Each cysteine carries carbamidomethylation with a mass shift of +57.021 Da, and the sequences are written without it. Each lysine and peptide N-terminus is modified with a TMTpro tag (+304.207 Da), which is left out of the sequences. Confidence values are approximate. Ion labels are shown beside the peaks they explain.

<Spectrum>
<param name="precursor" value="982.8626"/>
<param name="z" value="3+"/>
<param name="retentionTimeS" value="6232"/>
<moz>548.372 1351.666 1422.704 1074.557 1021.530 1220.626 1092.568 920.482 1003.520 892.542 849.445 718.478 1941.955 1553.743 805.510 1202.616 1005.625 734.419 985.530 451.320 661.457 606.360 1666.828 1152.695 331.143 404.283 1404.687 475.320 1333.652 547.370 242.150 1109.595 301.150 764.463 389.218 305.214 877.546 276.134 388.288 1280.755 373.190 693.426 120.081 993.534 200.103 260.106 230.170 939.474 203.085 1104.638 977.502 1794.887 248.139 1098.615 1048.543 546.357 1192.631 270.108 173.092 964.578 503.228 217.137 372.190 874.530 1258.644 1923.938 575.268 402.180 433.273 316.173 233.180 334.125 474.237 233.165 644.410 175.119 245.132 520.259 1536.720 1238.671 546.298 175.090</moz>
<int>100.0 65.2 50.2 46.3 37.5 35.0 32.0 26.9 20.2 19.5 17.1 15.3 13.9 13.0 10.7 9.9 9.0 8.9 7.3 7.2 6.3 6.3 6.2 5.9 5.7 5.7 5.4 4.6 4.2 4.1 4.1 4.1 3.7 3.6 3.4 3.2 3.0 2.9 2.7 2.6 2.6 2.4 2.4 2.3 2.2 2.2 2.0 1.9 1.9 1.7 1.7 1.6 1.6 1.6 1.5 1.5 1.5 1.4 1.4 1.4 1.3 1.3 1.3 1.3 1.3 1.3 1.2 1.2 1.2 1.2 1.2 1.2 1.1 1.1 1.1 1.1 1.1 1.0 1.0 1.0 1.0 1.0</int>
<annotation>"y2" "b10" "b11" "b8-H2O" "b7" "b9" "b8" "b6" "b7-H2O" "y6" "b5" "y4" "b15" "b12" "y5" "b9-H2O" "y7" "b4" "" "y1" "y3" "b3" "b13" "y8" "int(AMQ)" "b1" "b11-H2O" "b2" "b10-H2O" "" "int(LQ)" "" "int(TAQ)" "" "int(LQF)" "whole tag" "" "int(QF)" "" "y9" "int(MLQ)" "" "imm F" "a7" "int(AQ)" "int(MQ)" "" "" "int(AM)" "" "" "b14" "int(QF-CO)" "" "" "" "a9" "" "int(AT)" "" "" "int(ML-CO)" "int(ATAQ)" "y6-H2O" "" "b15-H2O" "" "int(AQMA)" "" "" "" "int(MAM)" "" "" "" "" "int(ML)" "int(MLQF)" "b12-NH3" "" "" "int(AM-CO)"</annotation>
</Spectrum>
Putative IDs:
  VAMQDATAQMAMLQFISSGLPK, probability 0.99
Molecular formula: C117[13C]14H218N28[15N]4O37S3; Precursor error: -0.5 ppm; Protein: Aconitate hydratase, mitochondrial (Aco2, Q9ER34); Location: 96-117; Species: Rattus norvegicus

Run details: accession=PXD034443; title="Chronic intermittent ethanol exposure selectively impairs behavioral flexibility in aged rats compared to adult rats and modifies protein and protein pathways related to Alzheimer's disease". The sample analysed here came from Rattus norvegicus. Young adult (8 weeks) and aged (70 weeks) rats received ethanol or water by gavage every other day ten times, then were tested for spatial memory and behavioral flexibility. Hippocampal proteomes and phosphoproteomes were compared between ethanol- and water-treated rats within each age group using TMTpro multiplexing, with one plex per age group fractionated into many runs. The digesting enzyme was trypsin. Analysis was carried out on Q Exactive HF.